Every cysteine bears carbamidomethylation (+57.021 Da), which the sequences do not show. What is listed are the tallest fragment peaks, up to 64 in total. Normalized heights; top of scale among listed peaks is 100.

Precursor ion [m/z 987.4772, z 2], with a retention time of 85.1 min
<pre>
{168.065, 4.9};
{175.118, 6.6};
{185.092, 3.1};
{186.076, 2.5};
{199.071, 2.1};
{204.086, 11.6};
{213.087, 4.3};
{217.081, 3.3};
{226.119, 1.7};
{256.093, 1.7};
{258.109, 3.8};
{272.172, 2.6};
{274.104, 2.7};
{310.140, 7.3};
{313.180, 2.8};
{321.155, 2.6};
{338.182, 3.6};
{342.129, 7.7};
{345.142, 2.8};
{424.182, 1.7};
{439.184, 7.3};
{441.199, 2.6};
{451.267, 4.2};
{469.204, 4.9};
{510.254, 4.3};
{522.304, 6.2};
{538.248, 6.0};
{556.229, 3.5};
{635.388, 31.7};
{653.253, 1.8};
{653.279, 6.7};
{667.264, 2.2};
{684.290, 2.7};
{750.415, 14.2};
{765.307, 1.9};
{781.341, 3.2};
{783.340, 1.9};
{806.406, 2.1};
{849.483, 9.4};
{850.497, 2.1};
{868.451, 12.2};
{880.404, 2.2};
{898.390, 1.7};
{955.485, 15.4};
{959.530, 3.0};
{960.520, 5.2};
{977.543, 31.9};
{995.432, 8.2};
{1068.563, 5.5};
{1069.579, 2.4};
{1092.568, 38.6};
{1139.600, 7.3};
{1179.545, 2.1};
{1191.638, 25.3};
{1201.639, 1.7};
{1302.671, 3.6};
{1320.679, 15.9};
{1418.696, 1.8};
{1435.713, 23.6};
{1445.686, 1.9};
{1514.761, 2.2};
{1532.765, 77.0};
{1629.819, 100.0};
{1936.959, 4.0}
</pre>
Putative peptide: AGESPPDEVDQVDLALYR
Certainty: firm, 99%
Next best: none
Modifications: none
Chemical formula: C85H132N22O32
Precursor mass error: +1.0 ppm
Backbone bonds with an ion: 15 of 17
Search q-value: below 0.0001
Marked peaks: y14+ 1629.819, y13+ 1532.765, y9+ 1092.568, y8+ 977.543, y5+ 635.388, y10+ 1191.638, y12+ 1435.713, y11+ 1320.679, y6+ 750.415, y7+ 849.483, internal PDE 342.129, internal PPDE 439.184, internal PPD 310.140, internal PPDEVD 653.279, y1+ 175.118, y4+ 522.304, internal PPDEV 538.248, y8-NH3+ 960.520, internal PD 213.087, y3+ 451.267, b3+ 258.109, y11-H2O+ 1302.671, y2+ 338.182, internal PDEVD 556.229, internal ES 217.081, internal SP 185.092, y8-H2O+ 959.530, b4+ 345.142, internal GES 274.104, internal PDEV 441.199, y2-NH3+ 321.155, y13-H2O+ 1514.761, y14-H2O++ 806.406, internal ES-H2O 199.071, b8-H2O+ 765.307, internal GES-H2O 256.093, b5-H2O+ 424.182

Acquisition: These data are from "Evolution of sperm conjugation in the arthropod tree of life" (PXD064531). Experimental condition: organism: Cuerna striata; material: spermatostyles (pooled from several males); extract: SDS-PAGE gel slice, in-gel tryptic digest; fraction: gel slice 2. Proteolytic enzyme: trypsin. MS instrument: Orbitrap Fusion Lumos.